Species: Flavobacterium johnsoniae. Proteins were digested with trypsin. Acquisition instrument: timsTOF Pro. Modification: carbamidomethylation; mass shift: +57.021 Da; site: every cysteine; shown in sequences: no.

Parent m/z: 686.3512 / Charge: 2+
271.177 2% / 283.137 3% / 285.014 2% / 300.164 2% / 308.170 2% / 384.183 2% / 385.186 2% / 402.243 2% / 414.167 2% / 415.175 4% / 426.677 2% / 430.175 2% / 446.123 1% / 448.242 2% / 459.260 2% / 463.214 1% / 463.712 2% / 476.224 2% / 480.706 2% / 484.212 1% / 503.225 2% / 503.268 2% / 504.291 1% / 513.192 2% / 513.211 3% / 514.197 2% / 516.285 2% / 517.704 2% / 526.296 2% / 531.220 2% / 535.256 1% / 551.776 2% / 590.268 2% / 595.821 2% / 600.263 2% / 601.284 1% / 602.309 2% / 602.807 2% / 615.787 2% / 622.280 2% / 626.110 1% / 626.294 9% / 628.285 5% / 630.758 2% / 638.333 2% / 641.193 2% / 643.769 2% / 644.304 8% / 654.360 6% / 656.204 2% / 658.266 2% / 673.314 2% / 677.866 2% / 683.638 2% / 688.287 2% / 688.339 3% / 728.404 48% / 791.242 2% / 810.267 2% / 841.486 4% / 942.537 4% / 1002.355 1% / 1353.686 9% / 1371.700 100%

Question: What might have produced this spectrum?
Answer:
1) PANM[Oxidation]TIPQTNLR [fairly high]

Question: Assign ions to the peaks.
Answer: y3 +NLR = 402.24; y6 +PQT = 728.40; y7 +I = 841.49; y8 +T = 942.54; y10²⁺ +NM[Oxidation] = 602.31; b3 +PAN = 283.14; b4 +M[Oxidation] = 430.18; b5 +T = 531.22; b6 +I = 644.30; y2-NH3 = 271.18; b5-H2O = 513.21; b5-NH3 = 514.20; b6-H2O = 626.29; a5 = 503.23; prec = 1371.70; y10²⁺ M+1 = 602.81

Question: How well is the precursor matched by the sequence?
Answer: Since the calculated m/z is 686.3561, the error works out to -7.1 ppm.